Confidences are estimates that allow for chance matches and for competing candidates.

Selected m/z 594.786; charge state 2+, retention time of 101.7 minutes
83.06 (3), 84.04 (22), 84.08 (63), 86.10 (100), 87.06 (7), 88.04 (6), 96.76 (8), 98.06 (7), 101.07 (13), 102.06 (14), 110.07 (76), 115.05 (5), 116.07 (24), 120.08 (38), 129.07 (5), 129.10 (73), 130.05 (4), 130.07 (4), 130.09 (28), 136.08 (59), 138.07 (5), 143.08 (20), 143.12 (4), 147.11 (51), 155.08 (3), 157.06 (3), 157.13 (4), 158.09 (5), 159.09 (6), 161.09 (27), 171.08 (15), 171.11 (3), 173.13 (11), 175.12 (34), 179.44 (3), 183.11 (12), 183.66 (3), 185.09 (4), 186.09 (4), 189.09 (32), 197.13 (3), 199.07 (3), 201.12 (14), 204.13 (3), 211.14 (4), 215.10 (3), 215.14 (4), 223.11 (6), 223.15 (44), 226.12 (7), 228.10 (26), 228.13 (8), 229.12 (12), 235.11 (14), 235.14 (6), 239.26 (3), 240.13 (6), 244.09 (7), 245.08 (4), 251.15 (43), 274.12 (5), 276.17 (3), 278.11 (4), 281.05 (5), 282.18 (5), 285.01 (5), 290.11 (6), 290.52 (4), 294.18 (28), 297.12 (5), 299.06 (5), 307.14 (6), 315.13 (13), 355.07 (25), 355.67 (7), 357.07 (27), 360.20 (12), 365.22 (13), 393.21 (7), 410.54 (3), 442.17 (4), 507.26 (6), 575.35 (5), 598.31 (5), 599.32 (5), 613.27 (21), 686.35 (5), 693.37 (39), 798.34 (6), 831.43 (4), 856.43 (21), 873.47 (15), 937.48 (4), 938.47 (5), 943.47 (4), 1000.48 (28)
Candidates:
1) STGSYVSFGQR - 99%
Modifications: none
Theoretical neutral mass: 1187.5571 Da
Cleavages seen: 7 of 10
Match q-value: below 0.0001
Protein: Uncharacterized protein (TRIADDRAFT_25019, B3RXU7)
Order not fixed by the main ion series: S1-T2, V6-S7, G9-Q10
Peak labels: 136.08: immonium Y; 693.37: y6; 120.08: immonium F; 175.12: y1; 189.09: b2; 1000.48: y9; 161.09: a2; 228.10: b3-H2O; 84.04: immonium Q-NH3; 856.43: y7; 171.08: b2-H2O; 101.07: immonium Q; 315.13: b4-H2O; 360.20: y3; 507.26: y4; 158.09: y1-NH3; 943.47: y8
Another precursor seems to contribute: HLM[Oxidation]SQPLAFK, charge 2, m/z 594.32; its peaks: 147.11: y1; 251.15: b2; 294.18: y2; 365.22: y3; 575.35: y5; 613.27: b5; 937.48: y8

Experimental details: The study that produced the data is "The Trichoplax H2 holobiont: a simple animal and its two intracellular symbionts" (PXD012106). The material is from Trichoplax sp. H2. Experimental condition: material: whole animals. Digest: trypsin. Mass spectrometer Q Exactive, fragmentation HCD.